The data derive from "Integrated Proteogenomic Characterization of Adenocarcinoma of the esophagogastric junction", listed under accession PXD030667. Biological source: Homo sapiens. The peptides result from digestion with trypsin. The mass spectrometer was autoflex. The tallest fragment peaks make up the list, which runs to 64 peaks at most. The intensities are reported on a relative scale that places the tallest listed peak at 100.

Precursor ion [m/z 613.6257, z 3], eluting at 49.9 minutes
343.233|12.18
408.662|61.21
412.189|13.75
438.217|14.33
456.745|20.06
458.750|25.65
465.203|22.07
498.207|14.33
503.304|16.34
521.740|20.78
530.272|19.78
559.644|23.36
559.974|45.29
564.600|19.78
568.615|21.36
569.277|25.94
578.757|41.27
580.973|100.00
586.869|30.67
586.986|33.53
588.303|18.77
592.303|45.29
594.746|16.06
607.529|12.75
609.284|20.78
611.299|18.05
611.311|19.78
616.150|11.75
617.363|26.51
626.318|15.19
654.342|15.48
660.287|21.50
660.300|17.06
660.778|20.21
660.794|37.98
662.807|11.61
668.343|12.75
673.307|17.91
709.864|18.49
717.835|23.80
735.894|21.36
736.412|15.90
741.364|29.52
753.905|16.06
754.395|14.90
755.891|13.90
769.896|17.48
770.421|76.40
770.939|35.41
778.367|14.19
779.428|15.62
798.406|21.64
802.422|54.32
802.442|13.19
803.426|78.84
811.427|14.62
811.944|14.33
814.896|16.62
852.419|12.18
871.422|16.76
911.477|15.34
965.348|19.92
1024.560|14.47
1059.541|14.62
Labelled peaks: 798.406 -> y6+ | 911.477 -> y7+ +I | 1024.560 -> y8+ +L | 578.757 -> b9++ | 660.287 -> b10++ +Y | 343.233 -> y3-CH4SO+ | 753.905 -> y12-H3PO4++ | 802.422 -> y13-H3PO4++ | 611.299 -> b10-H3PO4++ | 741.364 -> b12-H3PO4++ | 580.973 -> precursor-H3PO4+++
Putative IDs: {"HPS[+79.9663]REQLIDYLM[+15.9949]LK": "confident, 99%"}
Modified residues: phosphorylation on S3 and oxidation on M12 | Error: -13.3 ppm | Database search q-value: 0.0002 | Organism: Homo sapiens | Stretches of unproven order: H1-Q6, L11-K14